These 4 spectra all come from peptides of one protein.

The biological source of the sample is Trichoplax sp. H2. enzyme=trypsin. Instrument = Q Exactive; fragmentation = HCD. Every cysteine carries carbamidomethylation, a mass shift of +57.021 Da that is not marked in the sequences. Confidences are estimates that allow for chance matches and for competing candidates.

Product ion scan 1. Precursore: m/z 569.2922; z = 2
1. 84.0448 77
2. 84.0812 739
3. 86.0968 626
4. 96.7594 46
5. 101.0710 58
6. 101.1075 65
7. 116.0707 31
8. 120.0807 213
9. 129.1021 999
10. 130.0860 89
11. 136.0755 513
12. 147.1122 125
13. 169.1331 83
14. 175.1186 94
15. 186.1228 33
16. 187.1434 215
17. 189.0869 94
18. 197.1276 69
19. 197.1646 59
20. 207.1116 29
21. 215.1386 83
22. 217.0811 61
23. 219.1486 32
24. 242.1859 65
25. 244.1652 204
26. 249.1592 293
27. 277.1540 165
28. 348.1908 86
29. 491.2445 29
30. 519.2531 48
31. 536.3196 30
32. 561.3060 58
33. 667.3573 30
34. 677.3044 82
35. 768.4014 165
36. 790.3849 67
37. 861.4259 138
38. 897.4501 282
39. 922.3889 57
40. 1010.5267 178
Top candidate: IYALADTNEK - high, 99%
Labelled peaks: 84.0448 immonium E-H2O | 84.0812 immonium K-NH3 | 86.0968 immonium L/I | 101.1075 immonium K | 129.1021 y1-H2O+ | 130.0860 y1-NH3+ | 136.0755 immonium Y | 147.1122 y1+ | 249.1592 a2+ | 277.1540 b2+ | 348.1908 b3+ | 491.2445 y4+ | 677.3044 y6+ | 790.3849 y7+ | 861.4259 y8+
Likely also present: KLETMYVVR [z=2] - 175.1186 y1+ | 242.1859 b2+ | 536.3196 y4+ | 667.3573 y5+ | 768.4014 y6+ | 897.4501 y7+ | 1010.5267 y8+

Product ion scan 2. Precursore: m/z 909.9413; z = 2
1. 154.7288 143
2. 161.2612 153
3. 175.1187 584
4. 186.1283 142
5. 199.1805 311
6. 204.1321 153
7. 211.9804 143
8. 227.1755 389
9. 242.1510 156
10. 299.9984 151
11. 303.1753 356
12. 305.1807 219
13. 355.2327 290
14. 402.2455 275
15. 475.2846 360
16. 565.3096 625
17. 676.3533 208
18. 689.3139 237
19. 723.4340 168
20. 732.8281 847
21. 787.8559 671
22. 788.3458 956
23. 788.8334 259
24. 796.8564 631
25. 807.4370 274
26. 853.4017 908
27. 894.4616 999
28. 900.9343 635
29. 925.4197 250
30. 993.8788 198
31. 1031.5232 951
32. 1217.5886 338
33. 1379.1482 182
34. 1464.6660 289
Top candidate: ILQSCDAHSLEYVQR - high, 99%
Labelled peaks: 175.1187 y1+ | 199.1805 a2+ | 227.1755 b2+ | 242.1510 LQ internal | 303.1753 y2+ | 355.2327 b3+ | 402.2455 y3+ | 565.3096 y4+ | 689.3139 y11++ | 732.8281 y12++ | 787.8559 y13-H2O++ | 796.8564 y13++ | 807.4370 y6+ | 853.4017 y14++ | 894.4616 y7+ | 900.9343 p-H2O++ | 925.4197 b8+ | 1031.5232 y8+ | 1217.5886 y10+ | 1464.6660 y12+

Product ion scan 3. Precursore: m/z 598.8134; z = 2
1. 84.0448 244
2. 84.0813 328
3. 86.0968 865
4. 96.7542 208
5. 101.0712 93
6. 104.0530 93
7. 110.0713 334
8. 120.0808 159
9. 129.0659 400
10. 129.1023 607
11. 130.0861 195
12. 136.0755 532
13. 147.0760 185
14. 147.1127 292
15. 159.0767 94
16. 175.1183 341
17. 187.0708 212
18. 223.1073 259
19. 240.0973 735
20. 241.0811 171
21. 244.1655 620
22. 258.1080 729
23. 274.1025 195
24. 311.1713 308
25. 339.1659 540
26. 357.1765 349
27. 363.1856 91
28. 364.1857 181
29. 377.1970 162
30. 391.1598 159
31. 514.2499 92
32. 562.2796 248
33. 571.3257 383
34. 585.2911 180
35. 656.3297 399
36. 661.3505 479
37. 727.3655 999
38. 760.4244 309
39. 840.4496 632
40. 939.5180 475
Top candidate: EQVIAAAHAMR - high, 99%
Labelled peaks: 84.0448 immonium E-H2O | 86.0968 immonium L/I | 101.0712 immonium Q | 104.0530 immonium M | 110.0713 immonium H | 175.1183 y1+ | 240.0973 b2-H2O+ | 241.0811 b2-NH3+ | 258.1080 b2+ | 339.1659 b3-H2O+ | 357.1765 b3+ | 364.1857 y7++ | 377.1970 y3+ | 514.2499 y4+ | 585.2911 y5+ | 656.3297 y6+ | 727.3655 y7+ | 840.4496 y8+ | 939.5180 y9+

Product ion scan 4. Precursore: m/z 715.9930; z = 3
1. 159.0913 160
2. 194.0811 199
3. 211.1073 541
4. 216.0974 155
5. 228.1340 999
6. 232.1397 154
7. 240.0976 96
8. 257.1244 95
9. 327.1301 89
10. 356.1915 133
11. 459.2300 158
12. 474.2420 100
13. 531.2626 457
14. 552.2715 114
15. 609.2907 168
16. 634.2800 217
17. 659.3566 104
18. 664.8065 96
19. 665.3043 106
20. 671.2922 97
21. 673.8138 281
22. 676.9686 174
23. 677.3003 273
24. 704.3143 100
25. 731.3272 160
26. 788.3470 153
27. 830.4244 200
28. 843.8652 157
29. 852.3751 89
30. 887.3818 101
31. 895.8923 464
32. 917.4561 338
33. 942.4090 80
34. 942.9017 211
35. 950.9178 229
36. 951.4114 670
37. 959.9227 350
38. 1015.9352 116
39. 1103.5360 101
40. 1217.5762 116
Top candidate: VQQSQNDENWSGNKGNQGR - high, 99%
Labelled peaks: 159.0913 immonium W | 211.1073 b2-NH3+ | 216.0974 QS internal | 228.1340 b2+ | 232.1397 y2+ | 257.1244 QQ internal | 356.1915 b3+ | 459.2300 y9++ | 474.2420 y4+ | 531.2626 y5+ | 552.2715 y10++ | 609.2907 y11++ | 659.3566 y6+ | 664.8065 y12-H2O++ | 665.3043 y12-NH3++ | 673.8138 y12++ | 731.3272 y13++ | 788.3470 y14++ | 830.4244 y8+ | 843.8652 y15-NH3++ | 852.3751 y15++ | 887.3818 y16-NH3++ | 895.8923 y16++ | 917.4561 y9+ | 950.9178 y17-H2O++ | 951.4114 y17-NH3++ | 959.9227 y17++ | 1103.5360 y10+ | 1217.5762 y11+

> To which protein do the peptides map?
Eukaryotic translation initiation factor 3 subunit C (TRIADDRAFT_57236, B3RYW2, Trichoplax adhaerens).

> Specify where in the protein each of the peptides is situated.
ILQSCDAHSLEYVQR (417-431), EQVIAAAHAMR (696-706), IYALADTNEK (820-829), VQQSQNDENWSGNKGNQGR (859-877).

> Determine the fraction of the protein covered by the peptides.
Coverage by residue: 55 of 893 (6%).